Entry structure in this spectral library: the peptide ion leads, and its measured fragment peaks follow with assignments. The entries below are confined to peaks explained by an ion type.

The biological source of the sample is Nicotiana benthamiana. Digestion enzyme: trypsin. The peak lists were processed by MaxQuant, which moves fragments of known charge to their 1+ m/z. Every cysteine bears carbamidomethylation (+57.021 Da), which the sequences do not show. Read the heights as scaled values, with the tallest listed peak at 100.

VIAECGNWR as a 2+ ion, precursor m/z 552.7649
#1 892.372 100 = y7
#2 185.165 50 = a2
#3 692.293 22 = y5
#4 213.160 21 = b2
#5 821.334 20 = y6
#6 175.119 10 = y1
#7 532.262 8 = y4
#8 102.055 7 = E immonium
#9 1005.454 6 = y8
#10 133.043 4 = C(cam) immonium
#11 201.087 4 = int(AE)
#12 284.198 4 = b3
#13 173.092 3 = int(AE-CO)
#14 346.650 3 = y5++
#15 185.129 3 = int(IA)
Reliability: very high, 99%

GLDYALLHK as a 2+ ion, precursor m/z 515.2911
#1 143.118 100 = a2
#2 859.466 87 = y7
#3 171.113 39 = b2
#4 744.439 36 = y6
#5 581.376 29 = y5
#6 284.172 28 = y2
#7 286.140 26 = b3
#8 147.113 19 = y1
#9 510.339 16 = y4
#10 397.256 14 = y3
#11 129.102 14 = y1-H2O
#12 136.076 12 = Y immonium
#13 251.103 11 = int(DY-CO)
#14 110.071 10 = H immonium
#15 130.086 9 = y1-NH3
#16 266.161 8 = y2-H2O
#17 350.135 6 = int(DYA)
#18 883.475 6 = b8
#19 841.457 6 = y7-H2O
#20 463.218 5 = int(LDYA)
#21 251.150 5 = int(LH)
#22 972.552 3 = y8
#23 435.272 3 = int(ALLH)
#24 520.240 3 = b5
#25 279.097 3 = int(DY)
#26 229.118 3 = int(LD)
#27 201.124 3 = int(LD-CO)
Reliability: very high, 99%

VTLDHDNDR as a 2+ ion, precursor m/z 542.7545
#1 985.432 100 = y8
#2 884.385 85 = y7
#3 771.301 75 = y6
#4 656.274 61 = y5
#5 173.128 27 = a2
#6 175.119 26 = y1
#7 519.215 18 = y4
#8 201.123 18 = b2
#9 967.420 9 = y8-H2O
#10 110.071 9 = H immonium
#11 404.187 8 = y3
#12 187.144 7 = int(TL-CO)
#13 183.113 7 = b2-H2O
#14 433.692 6 = y7-H2O++
#15 296.194 6 = b3-H2O
#16 910.388 5 = b8
#17 215.139 3 = int(TL)
#18 330.166 3 = int(TLD)
#19 377.149 3 = y6-H2O++
#20 197.128 2 = int(TL-H2O)
#21 158.092 2 = y1-NH3
#22 112.087 2 = R-NH3 immonium
#23 253.092 1 = int(DH)
Reliability: very high, 99%